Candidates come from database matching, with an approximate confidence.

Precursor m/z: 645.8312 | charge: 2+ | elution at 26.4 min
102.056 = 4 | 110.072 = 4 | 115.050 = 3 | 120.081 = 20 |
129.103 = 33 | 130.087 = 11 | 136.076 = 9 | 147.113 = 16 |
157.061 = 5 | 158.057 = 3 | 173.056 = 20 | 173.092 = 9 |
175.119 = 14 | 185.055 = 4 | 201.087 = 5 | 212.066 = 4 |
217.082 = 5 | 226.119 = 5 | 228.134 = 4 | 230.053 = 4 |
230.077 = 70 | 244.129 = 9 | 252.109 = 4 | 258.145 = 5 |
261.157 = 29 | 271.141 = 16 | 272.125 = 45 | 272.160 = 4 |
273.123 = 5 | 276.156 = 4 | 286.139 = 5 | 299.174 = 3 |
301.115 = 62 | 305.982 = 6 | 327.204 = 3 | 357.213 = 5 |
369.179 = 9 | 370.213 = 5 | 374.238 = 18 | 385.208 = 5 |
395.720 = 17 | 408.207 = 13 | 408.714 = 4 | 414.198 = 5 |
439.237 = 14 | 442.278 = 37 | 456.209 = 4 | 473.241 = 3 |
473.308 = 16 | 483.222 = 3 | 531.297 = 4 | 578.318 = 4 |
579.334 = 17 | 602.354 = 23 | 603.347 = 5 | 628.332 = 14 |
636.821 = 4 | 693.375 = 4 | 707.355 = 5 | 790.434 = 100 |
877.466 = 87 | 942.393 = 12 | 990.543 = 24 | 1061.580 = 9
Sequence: DNALSPNHPVAR
Conf.: very high, 99%
Modifications: none
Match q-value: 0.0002
Source protein: Pyruvate:ferredoxin oxidoreductase (pfo, Q183B6)
Residues: 205-216
Neutral mass: 1289.648 Da
Residues the ladder does not order: D1-N2, P9-A11
Peak annotations:
790.434 y7
877.466 y8
230.077 b2
301.115 b3
442.278 y4
990.543 y9
579.334 y5
395.720 y7^2+
439.237 y8^2+
175.119 y1
1061.580 y10
414.198 b4
273.123 a3
272.160 internal ALS
636.821 precursor-18^2+
252.109 internal NH
693.375 y6
531.297 y10^2+
212.066 b2-18
110.072 Imm-H
299.174 internal NAL
483.222 b5-18

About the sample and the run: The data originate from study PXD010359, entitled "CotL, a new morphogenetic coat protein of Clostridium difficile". The sample under study is from Clostridioides difficile 630. Experimental condition: strain: 630; material: spores; extract: total spore proteins, urea 8 M. Digest: trypsin. Measured on Q Exactive HF (HCD).